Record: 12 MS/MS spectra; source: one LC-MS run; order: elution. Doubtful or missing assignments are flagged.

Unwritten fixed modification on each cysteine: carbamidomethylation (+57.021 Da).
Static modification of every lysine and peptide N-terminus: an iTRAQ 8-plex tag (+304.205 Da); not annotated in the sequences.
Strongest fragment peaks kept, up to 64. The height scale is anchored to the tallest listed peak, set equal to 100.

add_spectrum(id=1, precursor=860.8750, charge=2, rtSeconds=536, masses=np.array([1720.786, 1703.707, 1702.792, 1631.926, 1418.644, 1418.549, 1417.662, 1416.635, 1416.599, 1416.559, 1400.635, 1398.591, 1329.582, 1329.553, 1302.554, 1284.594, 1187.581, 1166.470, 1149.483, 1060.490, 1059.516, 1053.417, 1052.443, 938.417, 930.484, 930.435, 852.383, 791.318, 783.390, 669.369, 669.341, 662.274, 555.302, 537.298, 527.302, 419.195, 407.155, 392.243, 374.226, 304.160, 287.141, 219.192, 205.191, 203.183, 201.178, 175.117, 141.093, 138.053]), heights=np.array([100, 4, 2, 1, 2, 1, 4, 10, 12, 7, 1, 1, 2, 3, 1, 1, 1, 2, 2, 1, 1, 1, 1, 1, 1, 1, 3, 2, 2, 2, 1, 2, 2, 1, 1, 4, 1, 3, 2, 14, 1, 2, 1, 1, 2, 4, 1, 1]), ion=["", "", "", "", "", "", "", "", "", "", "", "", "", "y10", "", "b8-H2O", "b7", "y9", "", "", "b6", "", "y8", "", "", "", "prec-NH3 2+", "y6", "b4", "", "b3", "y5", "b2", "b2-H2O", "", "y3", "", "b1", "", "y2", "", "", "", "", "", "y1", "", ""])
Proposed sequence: SYNNFEQDDER
Est. probability: 99%
Mods: only the fixed ones; Bond coverage: 10 of 10; Neutral mass: 1719.735 Da; Cleavage: one end was not made by the enzyme; Order not shown by the fragments: none

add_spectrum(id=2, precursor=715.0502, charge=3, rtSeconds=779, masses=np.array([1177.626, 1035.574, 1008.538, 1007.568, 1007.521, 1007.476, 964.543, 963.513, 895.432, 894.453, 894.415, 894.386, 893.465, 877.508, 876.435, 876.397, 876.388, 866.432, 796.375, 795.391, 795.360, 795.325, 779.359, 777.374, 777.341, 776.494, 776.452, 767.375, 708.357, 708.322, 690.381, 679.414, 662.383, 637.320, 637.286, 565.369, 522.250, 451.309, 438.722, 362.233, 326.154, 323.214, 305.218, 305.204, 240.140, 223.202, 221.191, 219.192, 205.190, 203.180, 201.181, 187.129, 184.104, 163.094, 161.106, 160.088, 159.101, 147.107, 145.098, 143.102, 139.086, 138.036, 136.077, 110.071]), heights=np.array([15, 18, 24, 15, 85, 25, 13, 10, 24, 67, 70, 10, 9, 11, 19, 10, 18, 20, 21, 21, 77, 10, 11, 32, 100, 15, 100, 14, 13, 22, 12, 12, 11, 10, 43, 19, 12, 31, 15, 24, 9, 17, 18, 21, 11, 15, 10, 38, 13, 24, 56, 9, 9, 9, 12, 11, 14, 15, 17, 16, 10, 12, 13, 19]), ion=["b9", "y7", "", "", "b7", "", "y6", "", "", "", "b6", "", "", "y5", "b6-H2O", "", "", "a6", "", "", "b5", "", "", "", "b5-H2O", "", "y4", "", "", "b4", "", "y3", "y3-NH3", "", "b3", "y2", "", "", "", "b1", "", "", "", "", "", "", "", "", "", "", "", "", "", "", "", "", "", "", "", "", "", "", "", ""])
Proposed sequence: GCDASVLVASTPNNK with an M+2 precursor
Est. probability: 99%
Mods: only the fixed ones; Bond coverage: 12 of 14; Neutral mass: 2142.129 Da (M+2 peak); Order not shown by the fragments: C2-D3, N14-K15

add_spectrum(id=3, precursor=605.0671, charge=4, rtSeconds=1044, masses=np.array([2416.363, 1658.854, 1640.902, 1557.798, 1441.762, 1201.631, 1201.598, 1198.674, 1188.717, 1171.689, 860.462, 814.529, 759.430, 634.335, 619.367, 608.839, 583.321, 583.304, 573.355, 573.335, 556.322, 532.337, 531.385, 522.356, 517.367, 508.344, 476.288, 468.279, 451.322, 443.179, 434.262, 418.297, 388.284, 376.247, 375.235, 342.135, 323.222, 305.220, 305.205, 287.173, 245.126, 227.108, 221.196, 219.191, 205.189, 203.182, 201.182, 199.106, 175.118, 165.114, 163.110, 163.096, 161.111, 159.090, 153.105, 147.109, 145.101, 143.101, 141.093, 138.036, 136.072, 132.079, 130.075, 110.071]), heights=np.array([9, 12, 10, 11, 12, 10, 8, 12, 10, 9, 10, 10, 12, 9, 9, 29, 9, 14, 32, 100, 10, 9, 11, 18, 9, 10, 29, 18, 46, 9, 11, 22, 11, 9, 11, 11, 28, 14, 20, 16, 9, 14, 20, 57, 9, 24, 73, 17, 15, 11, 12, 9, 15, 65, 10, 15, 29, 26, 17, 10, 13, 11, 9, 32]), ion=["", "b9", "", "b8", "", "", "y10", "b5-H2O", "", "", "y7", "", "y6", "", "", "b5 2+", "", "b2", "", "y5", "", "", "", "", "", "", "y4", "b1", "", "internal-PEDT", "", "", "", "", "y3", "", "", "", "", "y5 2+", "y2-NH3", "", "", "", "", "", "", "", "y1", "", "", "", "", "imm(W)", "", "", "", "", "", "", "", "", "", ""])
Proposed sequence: YN[Deamidated]NSKPEDTWPTISR
Est. probability: 98%
Mods: deamidation on N2; Bond coverage: 9 of 14; Neutral mass: 2416.239 Da; Order not shown by the fragments: N3-K5, P6-D8, I13-S14

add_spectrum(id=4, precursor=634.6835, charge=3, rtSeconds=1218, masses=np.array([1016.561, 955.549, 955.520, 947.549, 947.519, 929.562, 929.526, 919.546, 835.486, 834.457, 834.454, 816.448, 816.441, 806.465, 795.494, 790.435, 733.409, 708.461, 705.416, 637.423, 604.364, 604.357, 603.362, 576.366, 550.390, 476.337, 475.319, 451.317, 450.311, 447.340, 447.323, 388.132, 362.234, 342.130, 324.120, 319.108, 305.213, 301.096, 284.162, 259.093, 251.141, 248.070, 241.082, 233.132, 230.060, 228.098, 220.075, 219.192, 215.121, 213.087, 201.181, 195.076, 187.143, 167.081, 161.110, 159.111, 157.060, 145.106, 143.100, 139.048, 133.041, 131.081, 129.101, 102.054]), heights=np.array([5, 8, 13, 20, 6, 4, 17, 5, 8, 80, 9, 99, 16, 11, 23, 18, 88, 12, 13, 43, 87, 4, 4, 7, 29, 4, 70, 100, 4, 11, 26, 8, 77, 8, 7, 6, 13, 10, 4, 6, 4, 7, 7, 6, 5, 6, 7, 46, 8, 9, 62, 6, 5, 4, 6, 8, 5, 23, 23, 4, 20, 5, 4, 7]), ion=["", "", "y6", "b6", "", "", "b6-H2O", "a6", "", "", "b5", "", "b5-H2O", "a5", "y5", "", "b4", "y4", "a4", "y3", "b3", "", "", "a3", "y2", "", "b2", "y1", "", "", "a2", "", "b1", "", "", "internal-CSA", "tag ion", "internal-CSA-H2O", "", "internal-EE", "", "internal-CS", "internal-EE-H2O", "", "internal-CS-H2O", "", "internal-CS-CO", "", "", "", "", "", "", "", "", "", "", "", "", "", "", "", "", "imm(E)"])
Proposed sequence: GIEETICSASVK
Est. probability: 99%
Mods: only the fixed ones; Bond coverage: 11 of 11; Neutral mass: 1901.029 Da; Cleavage: one end was not made by the enzyme; Order not shown by the fragments: none

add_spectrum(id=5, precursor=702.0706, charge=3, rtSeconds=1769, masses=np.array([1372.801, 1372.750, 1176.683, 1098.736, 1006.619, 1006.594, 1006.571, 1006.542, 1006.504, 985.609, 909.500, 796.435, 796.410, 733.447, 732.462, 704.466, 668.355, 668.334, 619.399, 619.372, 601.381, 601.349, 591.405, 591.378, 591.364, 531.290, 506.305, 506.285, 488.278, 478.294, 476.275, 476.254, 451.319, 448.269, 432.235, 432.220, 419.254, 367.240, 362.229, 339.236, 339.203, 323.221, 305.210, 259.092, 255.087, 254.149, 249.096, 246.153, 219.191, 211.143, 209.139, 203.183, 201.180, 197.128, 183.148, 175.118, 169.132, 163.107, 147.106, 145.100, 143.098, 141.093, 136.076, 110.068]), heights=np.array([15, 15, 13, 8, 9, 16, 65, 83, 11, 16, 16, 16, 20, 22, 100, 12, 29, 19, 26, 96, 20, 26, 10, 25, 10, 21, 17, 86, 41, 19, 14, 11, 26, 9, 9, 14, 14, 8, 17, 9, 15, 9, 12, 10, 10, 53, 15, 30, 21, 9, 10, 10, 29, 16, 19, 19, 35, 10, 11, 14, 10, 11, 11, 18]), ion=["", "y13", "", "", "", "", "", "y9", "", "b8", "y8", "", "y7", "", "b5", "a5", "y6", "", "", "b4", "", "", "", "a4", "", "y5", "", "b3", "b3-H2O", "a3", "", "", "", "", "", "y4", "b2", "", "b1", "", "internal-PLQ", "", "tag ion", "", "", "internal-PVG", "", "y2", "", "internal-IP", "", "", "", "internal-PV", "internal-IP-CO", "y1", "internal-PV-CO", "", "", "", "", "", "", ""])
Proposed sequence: GGSIIPVGLPLQHVGEAR
Est. probability: 99%
Mods: only the fixed ones; Bond coverage: 14 of 17; Neutral mass: 2103.190 Da; Order not shown by the fragments: P6-G8, G15-E16

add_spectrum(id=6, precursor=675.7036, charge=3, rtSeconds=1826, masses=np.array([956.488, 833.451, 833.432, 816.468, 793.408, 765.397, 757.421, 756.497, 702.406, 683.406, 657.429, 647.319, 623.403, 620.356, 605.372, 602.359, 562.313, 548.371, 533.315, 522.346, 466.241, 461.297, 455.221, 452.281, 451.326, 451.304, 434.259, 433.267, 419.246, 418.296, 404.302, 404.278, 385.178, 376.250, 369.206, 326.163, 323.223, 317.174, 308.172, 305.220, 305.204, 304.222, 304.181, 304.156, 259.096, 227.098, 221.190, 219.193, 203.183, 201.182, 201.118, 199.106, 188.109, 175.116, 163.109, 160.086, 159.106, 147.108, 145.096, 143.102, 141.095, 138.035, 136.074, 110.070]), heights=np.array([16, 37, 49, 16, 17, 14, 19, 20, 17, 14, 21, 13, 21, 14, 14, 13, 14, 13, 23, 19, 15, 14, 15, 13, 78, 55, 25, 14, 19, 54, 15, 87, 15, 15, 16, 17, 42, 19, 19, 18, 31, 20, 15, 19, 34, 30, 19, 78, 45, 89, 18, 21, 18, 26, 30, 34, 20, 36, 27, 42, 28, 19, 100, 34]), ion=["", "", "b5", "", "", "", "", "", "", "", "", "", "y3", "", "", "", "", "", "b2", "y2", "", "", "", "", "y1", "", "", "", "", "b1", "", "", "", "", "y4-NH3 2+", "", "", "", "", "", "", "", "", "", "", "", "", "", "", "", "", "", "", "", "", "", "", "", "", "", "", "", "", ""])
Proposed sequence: LN[Deamidated]GQDPLEVMTAK
Est. probability: 45%
Neutral mass: 2024.089 Da

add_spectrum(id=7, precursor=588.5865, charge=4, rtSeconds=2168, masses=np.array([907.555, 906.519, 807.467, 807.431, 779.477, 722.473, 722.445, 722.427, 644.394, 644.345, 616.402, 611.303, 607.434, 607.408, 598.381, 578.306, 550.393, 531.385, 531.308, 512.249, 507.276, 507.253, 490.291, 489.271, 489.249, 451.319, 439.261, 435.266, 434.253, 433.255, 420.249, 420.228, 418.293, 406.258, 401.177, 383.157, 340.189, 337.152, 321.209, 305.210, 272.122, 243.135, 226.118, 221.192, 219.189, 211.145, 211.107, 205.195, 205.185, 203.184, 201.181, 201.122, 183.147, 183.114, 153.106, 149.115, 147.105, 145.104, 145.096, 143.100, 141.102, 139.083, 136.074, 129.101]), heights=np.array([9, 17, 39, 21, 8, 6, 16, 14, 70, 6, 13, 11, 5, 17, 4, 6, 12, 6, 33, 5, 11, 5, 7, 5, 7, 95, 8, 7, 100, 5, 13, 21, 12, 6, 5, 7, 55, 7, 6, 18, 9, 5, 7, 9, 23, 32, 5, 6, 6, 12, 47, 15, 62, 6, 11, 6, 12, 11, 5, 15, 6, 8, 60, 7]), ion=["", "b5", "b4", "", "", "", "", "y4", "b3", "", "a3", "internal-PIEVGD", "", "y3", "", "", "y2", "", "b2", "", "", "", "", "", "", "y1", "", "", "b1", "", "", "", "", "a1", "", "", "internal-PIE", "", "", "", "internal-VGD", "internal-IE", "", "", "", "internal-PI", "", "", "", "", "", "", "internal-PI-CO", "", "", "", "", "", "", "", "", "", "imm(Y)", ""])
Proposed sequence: EPIYVPIEVGDIN[Deamidated]GVK
Est. probability: 95%
Mods: deamidation on N13; Bond coverage: 9 of 15; Neutral mass: 2350.317 Da; Order not shown by the fragments: P6-I12

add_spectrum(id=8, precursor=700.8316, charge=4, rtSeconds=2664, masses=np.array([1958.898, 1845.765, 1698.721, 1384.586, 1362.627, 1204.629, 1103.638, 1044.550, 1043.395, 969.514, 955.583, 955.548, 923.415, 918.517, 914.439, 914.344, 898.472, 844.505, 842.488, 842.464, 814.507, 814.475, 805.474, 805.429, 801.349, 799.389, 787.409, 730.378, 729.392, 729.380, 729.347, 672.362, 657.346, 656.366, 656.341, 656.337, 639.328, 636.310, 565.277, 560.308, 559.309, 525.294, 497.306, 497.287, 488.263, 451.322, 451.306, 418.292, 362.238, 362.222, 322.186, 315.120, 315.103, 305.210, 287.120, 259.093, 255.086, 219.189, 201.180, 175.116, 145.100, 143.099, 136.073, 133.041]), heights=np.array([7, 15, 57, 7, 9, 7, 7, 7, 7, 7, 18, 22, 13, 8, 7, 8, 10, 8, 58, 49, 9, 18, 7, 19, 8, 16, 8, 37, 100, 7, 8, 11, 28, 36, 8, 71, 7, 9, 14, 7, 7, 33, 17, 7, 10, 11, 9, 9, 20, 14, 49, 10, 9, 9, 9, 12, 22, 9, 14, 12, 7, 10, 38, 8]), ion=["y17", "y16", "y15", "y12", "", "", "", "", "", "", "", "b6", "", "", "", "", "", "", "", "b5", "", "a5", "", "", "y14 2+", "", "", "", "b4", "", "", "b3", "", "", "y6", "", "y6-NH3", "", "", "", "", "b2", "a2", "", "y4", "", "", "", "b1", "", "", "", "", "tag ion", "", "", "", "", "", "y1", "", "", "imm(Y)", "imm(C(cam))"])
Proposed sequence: GYFGLIFPGCPSTYEEPAQQGR and a sodium ion in place of a proton (+21.982 Da), position not fixed by the fragments
Est. probability: 90%
Neutral mass: 2799.297 Da

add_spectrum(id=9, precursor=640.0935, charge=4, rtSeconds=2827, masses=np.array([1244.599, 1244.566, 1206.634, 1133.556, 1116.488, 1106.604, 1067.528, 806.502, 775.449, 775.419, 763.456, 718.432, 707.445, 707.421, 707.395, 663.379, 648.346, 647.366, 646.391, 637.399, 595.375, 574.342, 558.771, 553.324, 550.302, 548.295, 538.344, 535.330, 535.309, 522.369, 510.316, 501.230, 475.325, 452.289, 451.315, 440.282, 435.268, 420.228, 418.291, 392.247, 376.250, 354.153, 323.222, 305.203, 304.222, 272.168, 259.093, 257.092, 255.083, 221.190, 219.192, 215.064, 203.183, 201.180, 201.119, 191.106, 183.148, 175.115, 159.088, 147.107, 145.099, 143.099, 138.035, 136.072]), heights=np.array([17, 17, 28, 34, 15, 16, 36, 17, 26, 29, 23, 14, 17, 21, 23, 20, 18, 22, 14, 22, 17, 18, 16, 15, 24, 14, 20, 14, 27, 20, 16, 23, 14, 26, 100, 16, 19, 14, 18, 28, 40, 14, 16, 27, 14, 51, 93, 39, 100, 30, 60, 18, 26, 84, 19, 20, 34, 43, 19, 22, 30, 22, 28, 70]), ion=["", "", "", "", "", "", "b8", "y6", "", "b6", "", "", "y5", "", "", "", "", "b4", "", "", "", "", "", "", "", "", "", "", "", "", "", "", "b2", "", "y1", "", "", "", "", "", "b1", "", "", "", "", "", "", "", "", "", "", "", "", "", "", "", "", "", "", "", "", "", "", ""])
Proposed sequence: AVGN[Deamidated]AGYEVGADVSGVVAGGAK
Est. probability: 85%
Mods: deamidation on N4; Bond coverage: 8 of 21; Neutral mass: 2556.345 Da; Order not shown by the fragments: G3-N4, A5-G6, Y7-E8, V9-V16, A18-A21

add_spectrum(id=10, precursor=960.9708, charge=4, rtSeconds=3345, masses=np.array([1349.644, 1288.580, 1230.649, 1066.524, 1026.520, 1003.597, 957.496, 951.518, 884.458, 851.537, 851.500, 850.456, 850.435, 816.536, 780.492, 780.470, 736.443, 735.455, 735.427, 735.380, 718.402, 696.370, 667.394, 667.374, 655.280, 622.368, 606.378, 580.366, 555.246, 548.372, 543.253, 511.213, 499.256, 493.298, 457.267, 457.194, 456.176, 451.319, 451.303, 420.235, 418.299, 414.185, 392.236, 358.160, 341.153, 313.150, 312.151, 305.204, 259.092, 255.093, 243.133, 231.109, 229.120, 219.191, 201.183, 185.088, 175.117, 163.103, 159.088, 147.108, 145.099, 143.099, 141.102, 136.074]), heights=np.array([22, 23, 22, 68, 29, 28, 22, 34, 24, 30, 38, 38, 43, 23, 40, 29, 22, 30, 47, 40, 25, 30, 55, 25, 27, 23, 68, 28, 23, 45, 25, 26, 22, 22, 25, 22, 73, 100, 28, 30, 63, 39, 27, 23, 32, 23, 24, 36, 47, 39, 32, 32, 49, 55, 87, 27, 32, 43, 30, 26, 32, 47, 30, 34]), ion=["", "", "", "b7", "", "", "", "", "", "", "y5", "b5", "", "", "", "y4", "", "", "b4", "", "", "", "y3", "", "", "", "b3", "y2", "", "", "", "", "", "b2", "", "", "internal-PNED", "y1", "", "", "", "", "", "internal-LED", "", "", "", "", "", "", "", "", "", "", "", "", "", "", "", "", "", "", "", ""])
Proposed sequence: STLEDTDN[Deamidated]GQLEDIDIIPNEDMLLALSEK
Est. probability: 35%
Not ruled out: STLEDTDNGQLEDIDIIPNEDMLLALSEK with an M+1 precursor (confidence 15%); STLEDTDNGQLEDIDIIPN[Deamidated]EDMLLALSEK (confidence 10%); STLEDTDNGQ[Deamidated]LEDIDIIPNEDMLLALSEK (confidence 5%)
Neutral mass: 3839.854 Da

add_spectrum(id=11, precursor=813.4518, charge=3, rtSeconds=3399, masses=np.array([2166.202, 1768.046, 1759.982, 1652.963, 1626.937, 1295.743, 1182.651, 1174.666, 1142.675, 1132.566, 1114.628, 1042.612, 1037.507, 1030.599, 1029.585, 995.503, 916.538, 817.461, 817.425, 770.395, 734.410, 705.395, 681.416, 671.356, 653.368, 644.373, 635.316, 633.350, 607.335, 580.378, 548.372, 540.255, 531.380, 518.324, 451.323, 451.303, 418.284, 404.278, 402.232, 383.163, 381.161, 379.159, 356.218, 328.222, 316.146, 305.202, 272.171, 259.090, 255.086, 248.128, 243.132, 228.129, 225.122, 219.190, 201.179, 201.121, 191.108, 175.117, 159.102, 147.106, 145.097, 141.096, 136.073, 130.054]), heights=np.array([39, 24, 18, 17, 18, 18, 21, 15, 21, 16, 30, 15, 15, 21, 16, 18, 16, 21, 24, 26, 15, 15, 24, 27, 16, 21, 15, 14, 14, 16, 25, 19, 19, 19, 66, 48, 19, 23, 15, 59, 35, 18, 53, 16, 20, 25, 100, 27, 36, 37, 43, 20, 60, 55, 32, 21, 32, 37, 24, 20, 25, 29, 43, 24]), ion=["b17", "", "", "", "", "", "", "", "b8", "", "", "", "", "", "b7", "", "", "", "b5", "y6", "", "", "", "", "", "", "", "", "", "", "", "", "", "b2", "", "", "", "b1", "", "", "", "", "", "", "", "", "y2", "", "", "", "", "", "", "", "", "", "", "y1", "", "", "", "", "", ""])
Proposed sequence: VNPSDVIILEGILVFHDPR with an M+1 precursor
Est. probability: 65%
Neutral mass: 2437.334 Da (M+1 peak)

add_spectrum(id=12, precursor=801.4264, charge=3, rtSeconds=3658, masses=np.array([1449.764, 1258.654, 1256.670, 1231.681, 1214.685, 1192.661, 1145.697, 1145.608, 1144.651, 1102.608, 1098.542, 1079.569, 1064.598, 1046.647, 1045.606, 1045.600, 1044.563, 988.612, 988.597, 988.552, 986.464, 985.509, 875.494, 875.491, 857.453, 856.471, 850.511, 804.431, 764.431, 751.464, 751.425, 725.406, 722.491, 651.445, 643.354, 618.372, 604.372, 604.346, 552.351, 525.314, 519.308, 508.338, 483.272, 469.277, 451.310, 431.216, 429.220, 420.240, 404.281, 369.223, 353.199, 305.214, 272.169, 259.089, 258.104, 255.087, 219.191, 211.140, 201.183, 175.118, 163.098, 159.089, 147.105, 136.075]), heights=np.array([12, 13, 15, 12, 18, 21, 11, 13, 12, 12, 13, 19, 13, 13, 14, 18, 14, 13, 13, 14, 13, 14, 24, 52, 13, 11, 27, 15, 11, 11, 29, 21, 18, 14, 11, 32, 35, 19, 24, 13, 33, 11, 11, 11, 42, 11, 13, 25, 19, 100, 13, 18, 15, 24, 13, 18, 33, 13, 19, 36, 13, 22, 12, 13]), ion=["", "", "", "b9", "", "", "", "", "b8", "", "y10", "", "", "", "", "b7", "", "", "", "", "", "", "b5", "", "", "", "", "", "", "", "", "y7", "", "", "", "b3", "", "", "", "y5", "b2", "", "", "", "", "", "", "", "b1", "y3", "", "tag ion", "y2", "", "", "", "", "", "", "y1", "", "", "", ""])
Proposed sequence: VDVWALGVSAIEMAEGVPPR with an M+2 precursor
Est. probability: 99%
Mods: only the fixed ones; Bond coverage: 13 of 19; Neutral mass: 2401.257 Da (M+2 peak); Order not shown by the fragments: W4-A5, L6-G7, I11-M13, A14-E15, G16-V17

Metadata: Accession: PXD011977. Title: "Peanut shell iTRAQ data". The sample material stems from Arachis hypogaea. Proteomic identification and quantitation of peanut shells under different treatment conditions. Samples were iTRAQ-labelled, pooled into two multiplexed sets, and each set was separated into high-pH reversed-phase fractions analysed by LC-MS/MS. Conditions of this sample: run type: fraction series; material: shell; extract: high-pH reversed-phase peptide fraction; itraq channels: mixed treatment conditions. Proteins were proteolysed with trypsin. The spectra were recorded on TripleTOF 5600.